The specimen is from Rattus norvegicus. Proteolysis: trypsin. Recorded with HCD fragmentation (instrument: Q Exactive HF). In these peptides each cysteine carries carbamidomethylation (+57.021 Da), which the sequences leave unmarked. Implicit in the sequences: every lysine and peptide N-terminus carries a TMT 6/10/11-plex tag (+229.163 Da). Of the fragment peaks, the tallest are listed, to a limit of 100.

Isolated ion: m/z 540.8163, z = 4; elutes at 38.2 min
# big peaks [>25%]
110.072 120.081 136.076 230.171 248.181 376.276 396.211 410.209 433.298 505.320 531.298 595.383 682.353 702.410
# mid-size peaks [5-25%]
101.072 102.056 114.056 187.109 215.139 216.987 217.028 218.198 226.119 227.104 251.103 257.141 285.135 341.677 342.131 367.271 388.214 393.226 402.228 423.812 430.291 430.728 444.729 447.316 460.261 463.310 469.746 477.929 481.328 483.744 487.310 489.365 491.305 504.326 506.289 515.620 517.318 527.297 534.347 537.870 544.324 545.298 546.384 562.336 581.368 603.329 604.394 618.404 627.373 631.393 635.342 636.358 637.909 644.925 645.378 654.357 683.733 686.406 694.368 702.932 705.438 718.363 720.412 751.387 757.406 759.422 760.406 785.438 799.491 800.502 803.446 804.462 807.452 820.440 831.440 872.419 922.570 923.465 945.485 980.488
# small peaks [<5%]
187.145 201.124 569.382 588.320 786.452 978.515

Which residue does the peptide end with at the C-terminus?
Lysine [K].

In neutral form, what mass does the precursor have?
Using (m/z − 1.00728) × 4, the mass is 2159.236 Da.

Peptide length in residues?
Residues: 13.

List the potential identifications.
#1 TEAPEDVDLDLKK: very high, 99%

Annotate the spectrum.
[(376.276, "y1"), (367.271, "y2(2+)"), (423.812, "y3(2+)"), (481.328, "y4(2+)"), (537.870, "y5(2+)"), (595.383, "y6(2+)"), (644.925, "y7(2+)"), (460.261, "b2"), (531.298, "b3"), (757.406, "b5"), (872.419, "b6"), (102.056, "imm E"), (230.171, "tag ion")]

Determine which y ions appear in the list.
y1, y2, y3, y4, y5, y6 and y7.

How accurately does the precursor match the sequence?
Since the calculated m/z is 540.8146, the error works out to +3.1 ppm.